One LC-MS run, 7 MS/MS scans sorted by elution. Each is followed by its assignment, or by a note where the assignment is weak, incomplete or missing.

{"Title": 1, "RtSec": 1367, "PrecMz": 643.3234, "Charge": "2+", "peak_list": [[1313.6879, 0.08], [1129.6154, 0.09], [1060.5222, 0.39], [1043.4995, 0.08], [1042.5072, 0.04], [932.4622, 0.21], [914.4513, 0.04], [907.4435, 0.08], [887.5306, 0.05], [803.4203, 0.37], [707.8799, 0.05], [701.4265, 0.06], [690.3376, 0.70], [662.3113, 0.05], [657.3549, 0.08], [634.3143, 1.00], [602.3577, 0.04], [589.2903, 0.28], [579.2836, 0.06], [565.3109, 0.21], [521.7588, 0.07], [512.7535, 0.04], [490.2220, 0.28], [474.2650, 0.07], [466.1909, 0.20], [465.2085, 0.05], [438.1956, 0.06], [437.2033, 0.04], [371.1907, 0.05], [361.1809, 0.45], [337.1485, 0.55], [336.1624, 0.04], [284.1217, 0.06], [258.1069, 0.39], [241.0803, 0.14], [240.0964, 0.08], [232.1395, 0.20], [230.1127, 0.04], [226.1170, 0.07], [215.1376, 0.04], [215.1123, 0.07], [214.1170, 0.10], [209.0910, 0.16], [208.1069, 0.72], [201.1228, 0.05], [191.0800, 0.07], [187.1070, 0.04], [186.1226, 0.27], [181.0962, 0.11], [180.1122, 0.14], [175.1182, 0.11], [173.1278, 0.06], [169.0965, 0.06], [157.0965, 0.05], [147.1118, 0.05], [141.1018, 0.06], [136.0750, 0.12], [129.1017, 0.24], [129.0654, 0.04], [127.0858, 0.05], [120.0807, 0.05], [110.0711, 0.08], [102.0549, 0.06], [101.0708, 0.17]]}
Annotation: y(1)+ +R (175.1182); y(2)+ +E[+57.0215] (361.1809); y(3)+ +E (490.2220); y(4)+ +V (589.2903); y(5)+ +T (690.3376); y(6)+ +L (803.4203); y(7)+ +E (932.4622); y(8)+ +Q (1060.5222); y(9)++ +P (579.2836); b(2)+ +QP (226.1170); y(7)-H2O+ (914.4513); y(8)-H2O+ (1042.5072); y(8)-NH3+ (1043.4995); y(8)-H2O++ (521.7588); b(2)-H2O+ (208.1069); b(2)-NH3+ (209.0910); b(3)-H2O+ (336.1624); b(3)-NH3+ (337.1485); b(4)-H2O+ (465.2085); b(4)-NH3+ (466.1909); b(8)-H2O+ (907.4435); a(1)+ (101.0708); prec-H2O++ (634.3143); int. TV-CO (173.1278); int. TV (201.1228); int. LT (215.1376); int. QE-CO (230.1127); int. QE-H2O (240.0964); int. QE (258.1069); int. QEL (371.1907); imm E (102.0549)
First choice: QPQELTVEE[+57.0215]R (35%); else other (65%)

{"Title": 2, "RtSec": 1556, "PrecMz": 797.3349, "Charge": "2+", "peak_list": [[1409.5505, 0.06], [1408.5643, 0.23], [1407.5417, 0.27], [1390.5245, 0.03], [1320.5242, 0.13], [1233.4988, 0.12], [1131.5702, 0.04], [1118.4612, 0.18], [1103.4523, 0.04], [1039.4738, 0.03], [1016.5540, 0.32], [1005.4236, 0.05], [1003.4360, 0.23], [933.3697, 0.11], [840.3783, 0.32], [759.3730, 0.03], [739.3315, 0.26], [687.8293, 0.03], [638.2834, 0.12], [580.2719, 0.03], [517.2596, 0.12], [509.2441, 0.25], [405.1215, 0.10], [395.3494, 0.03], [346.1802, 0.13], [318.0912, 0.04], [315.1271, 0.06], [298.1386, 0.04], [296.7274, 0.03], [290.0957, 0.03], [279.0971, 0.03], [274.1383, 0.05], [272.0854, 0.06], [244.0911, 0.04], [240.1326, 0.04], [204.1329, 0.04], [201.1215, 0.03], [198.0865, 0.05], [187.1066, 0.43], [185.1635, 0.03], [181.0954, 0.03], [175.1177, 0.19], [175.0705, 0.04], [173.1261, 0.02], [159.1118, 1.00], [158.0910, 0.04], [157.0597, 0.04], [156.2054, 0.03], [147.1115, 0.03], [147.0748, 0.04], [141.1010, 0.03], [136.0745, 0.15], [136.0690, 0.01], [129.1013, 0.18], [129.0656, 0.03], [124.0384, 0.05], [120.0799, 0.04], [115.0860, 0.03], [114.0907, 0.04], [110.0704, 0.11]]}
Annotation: y(1)+ +R (175.1177); y(3)+ +GN (346.1802); y(4)+ +Y (509.2441); y(5)+ +E (638.2834); y(6)+ +T (739.3315); y(7)+ +T (840.3783); y(8)+ +Y (1003.4360); y(9)+ +D (1118.4612); y(10)+ +D (1233.4988); y(11)+ +S (1320.5242); y(12)+ +S (1407.5417); b(2)+ +SV (187.1066); b(3)+ +S (274.1383); y(1)-NH3+ (158.0910); y(12)-NH3+ (1390.5245); a(2)+ (159.1118); int. SS-CO (147.0748); int. SS-H2O (157.0597); int. SS (175.0705); int. SSD-H2O (272.0854); int. DY (279.0971); int. SSD (290.0957); int. SDD (318.0912); int. SSDD (405.1215); imm Y (136.0745)
First choice: SVSSDDYTTEYGNR (99%)
Formula: C65H96N18O29 | Cleavages seen: 11 of 13 | Organism: Phaeodactylum tricornutum

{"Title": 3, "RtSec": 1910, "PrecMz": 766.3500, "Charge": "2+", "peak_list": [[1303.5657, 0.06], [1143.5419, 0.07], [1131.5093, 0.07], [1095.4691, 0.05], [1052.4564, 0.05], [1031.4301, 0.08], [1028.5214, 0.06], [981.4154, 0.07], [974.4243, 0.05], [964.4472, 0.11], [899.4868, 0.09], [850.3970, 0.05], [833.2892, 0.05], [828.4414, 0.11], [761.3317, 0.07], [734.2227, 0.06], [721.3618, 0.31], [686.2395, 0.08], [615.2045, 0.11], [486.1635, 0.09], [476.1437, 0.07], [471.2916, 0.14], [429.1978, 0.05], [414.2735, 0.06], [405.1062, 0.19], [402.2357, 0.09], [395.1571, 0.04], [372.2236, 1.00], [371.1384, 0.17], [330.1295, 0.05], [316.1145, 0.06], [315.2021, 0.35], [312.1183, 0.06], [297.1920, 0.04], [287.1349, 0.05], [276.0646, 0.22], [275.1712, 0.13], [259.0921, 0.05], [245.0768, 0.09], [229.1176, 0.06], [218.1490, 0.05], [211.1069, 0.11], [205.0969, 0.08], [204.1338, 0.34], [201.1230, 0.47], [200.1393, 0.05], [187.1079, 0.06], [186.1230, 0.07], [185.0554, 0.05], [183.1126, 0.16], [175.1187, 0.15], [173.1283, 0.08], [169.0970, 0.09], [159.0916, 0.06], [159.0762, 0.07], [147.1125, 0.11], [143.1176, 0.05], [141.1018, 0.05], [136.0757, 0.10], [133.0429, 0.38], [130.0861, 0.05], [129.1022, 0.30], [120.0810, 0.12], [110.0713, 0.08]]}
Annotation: y(1)+ +K (147.1125); y(2)+ +A (218.1490); y(3)+ +P (315.2021); y(4)+ +V (414.2735); y(7)+ +EE[+57.0215]V (828.4414); y(8)+ +A (899.4868); y(9)+ +E (1028.5214); y(10)+ +D (1143.5419); y(11)+ +C[+57.0215] (1303.5657); b(2)+ +EV (229.1176); b(7)+ (833.2892); y(1)-H2O+ (129.1022); y(1)-NH3+ (130.0861); y(2)-H2O+ (200.1393); y(3)-H2O+ (297.1920); b(2)-H2O+ (211.1069); b(3)-H2O+ (371.1384); b(4)-H2O+ (486.1635); b(5)-H2O+ (615.2045); b(6)-H2O+ (686.2395); a(2)+ (201.1230); int. EAE-H2O (312.1183); int. DEA (316.1145); int. EAE (330.1295); int. C[+57.0215]DE (405.1062); int. C[+57.0215]DEA (476.1437); imm C(cam) (133.0429)
First choice: EVC[+57.0215]DEAEE[+57.0215]VVPAK (30%); else EVC[+57.0215]DEAE[+57.0215]EVVPAK (20%); else EVC[+57.0215]DEAEEVVPAK[+57.0215] (5%); else other (45%)
The doubt is over which residue is modified.

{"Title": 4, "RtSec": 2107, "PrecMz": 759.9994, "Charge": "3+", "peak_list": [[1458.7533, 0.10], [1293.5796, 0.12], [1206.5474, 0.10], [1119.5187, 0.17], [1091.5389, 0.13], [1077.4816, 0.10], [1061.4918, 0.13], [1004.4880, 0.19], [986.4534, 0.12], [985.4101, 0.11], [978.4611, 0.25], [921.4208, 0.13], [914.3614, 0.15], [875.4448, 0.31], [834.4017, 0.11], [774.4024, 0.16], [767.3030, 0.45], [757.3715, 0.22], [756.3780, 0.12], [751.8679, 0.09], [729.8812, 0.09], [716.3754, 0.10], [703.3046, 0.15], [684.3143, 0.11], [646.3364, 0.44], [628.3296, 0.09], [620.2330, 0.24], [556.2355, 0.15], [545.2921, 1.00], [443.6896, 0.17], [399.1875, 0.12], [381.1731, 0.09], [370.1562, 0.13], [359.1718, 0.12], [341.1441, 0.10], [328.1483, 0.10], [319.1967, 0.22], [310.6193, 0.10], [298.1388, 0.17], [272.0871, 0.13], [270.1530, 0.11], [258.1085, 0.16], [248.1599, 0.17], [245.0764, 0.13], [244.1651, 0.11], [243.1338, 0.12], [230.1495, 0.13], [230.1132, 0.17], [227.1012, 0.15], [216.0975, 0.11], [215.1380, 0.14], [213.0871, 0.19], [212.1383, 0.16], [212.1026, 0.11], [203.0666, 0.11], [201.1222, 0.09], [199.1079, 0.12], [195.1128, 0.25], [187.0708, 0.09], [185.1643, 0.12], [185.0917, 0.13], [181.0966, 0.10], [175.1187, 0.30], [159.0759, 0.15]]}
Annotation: y(2)+ +TK (248.1599); y(3)+ +A (319.1967); y(5)+ +PE (545.2921); y(6)+ +T (646.3364); y(7)+ +Q (774.4024); y(8)+ +T (875.4448); y(9)+ +E (1004.4880); y(10)+ +D (1119.5187); y(11)+ +S (1206.5474); y(12)+ +S (1293.5796); b(6)+ (620.2330); b(6)++ (310.6193); b(7)+ +F (767.3030); b(8)+ +F (914.3614); b(9)+ +A (985.4101); y(2)-H2O+ (230.1495); y(6)-H2O+ (628.3296); y(7)-NH3+ (757.3715); b(3)-H2O+ (341.1441); b(6)-CH4SO+ (556.2355); b(7)-CH4SO+ (703.3046); a(2)+ (203.0666); int. AS (159.0759); int. TP-H2O (181.0966); int. TP (199.1079); int. TQ-H2O (212.1026); int. PE (227.1012); int. TQ (230.1132); int. DE (245.0764); int. PEA (298.1388); int. TPE (328.1483); int. TPEA (399.1875)
First choice: DDKGGM[+15.9949]FFASSDETQTPEATK (99%)
Formula: C95H144N24O39S | Cleavages seen: 13 of 20 | Organism: Phaeodactylum tricornutum

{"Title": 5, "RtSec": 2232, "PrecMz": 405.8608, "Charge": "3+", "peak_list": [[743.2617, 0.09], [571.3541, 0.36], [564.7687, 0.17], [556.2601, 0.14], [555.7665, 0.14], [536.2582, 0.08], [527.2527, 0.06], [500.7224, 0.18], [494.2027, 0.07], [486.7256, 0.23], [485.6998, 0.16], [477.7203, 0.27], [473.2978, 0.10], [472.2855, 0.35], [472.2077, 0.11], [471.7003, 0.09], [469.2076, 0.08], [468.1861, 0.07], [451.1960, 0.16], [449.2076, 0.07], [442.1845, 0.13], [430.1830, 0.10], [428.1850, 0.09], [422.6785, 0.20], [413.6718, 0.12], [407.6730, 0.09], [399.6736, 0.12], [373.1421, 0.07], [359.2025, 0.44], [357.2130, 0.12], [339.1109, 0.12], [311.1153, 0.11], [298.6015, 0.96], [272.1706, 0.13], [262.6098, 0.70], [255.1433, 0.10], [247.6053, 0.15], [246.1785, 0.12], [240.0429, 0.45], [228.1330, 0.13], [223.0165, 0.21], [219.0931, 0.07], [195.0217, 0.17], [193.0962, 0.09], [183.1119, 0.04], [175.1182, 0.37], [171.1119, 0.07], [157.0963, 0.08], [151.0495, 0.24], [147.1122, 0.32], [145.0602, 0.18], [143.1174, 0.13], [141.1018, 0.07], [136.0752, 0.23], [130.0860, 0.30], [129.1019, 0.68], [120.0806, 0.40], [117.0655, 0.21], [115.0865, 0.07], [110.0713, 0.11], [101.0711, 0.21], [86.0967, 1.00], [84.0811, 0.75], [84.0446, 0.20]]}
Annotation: y(1)+ +K (147.1122); y(2)+ +V (246.1785); y(9)++ (486.7256); y(10)++ +V (536.2582); y(11)++ +G (564.7687); b(2)+ +SG (145.0602); b(8)+ (743.2617); y(1)-H2O+ (129.1019); y(1)-NH3+ (130.0860); y(3)-NH3+ (357.2130); y(9)-H2O++ (477.7203); y(10)-H2O++ (527.2527); y(11)-H2O++ (555.7665); y(11)-NH3++ (556.2601); a(2)+ (117.0655); int. GVA (228.1330); imm Q-NH3 (84.0446); imm K-NH3 (84.0811); imm Q (101.0711); imm F (120.0806)
First choice: SGVAAGDFVQVK, carrying a calcium ion in place of two protons (+37.947 Da) at an undetermined site (90%)
Organism: Phaeodactylum tricornutum

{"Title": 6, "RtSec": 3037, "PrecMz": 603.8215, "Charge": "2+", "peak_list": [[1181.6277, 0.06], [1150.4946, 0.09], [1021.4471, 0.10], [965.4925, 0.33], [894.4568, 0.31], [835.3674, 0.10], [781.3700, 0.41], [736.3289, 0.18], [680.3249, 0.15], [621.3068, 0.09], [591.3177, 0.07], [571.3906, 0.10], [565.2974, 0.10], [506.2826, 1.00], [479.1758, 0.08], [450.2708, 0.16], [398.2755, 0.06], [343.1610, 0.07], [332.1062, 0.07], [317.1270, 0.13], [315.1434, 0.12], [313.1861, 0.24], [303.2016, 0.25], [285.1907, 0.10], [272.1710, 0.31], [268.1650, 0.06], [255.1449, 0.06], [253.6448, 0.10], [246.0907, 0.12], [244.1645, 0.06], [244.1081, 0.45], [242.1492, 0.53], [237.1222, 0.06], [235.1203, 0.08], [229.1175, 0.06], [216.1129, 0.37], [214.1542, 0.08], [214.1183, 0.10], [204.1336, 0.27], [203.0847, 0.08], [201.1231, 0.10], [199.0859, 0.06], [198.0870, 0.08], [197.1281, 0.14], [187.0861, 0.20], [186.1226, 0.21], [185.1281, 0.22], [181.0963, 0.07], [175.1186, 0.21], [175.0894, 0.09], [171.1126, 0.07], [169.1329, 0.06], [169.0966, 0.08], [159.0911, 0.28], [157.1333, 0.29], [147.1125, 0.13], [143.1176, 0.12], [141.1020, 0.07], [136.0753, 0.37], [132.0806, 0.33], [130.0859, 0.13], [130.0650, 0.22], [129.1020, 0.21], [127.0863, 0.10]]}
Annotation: -
First choice: unidentified

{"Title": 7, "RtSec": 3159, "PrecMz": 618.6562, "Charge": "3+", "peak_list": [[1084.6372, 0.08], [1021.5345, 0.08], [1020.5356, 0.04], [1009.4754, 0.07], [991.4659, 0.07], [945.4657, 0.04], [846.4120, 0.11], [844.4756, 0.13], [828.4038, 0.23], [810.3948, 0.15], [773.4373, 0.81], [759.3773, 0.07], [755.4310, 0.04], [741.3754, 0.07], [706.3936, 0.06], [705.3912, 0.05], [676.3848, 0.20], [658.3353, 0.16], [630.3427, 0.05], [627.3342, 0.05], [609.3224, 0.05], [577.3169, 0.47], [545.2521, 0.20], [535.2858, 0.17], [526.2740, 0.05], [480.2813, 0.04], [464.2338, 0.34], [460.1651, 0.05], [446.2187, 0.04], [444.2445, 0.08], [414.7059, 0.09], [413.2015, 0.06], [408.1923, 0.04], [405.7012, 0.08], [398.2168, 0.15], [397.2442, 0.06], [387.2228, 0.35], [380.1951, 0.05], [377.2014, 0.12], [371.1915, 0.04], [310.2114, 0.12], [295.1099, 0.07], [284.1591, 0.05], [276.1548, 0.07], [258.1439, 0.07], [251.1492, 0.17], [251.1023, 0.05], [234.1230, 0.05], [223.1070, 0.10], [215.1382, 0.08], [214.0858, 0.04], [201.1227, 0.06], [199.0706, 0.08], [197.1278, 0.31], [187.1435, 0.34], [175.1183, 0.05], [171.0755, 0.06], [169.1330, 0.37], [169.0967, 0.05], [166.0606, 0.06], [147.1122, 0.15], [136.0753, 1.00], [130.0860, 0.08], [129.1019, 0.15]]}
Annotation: y(1)+ +K (147.1122); y(2)+ +E (276.1548); y(3)+ +T (377.2014); y(4)+ +S (464.2338); y(5)+ +I (577.3169); y(6)+ +V (676.3848); y(7)+ +P (773.4373); y(7)++ (387.2228); y(8)+ +A (844.4756); b(2)+ +IH (251.1492); b(3)+ +F (398.2168); b(4)+ +M[+15.9949] (545.2521); b(5)+ +L (658.3353); b(6)+ +T (759.3773); b(6)++ (380.1951); b(7)+ +S (846.4120); b(8)+ +Y (1009.4754); y(1)-H2O+ (129.1019); y(1)-NH3+ (130.0860); y(2)-H2O+ (258.1439); y(4)-H2O+ (446.2187); y(7)-H2O+ (755.4310); b(6)-H2O+ (741.3754); b(6)-H2O++ (371.1915); b(7)-H2O+ (828.4038); b(7)-H2O++ (414.7059); b(8)-H2O+ (991.4659); a(5)+ (630.3427); int. AP (169.0967); int. PV-CO (169.1330); int. LT-CO (187.1435); int. PV (197.1278); int. IS (201.1227); int. LT (215.1382); int. SY-CO (223.1070); int. SY (251.1023); int. FM[+15.9949] (295.1099); int. PVI (310.2114); int. PVIS (397.2442); int. FM[+15.9949]L (408.1923); int. PVISTE (627.3342); imm Y (136.0753)
First choice: IHFM[+15.9949]LTSYAPVISTEK selected as M+1 (99%)
Formula: C85H133N19O25S | Cleavages seen: 14 of 15 | Organism: Phaeodactylum tricornutum

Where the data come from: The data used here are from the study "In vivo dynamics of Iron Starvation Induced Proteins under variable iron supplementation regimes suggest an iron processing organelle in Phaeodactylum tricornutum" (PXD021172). The sample material stems from Phaeodactylum tricornutum. Cells grown in Mf medium, then 3 days iron-deficient ± 1 µM Ga(III)-DFCH; sonication with digitonin, acetone precipitation, trypsin digestion, ZipTip desalting; nanoLC C18 50 cm, 2 h gradient, Q Exactive Plus, HCD Top20 DDA. Sample details: material: cells. Peptides were produced with trypsin as the protease. For these measurements the instrument was Q Exactive Plus.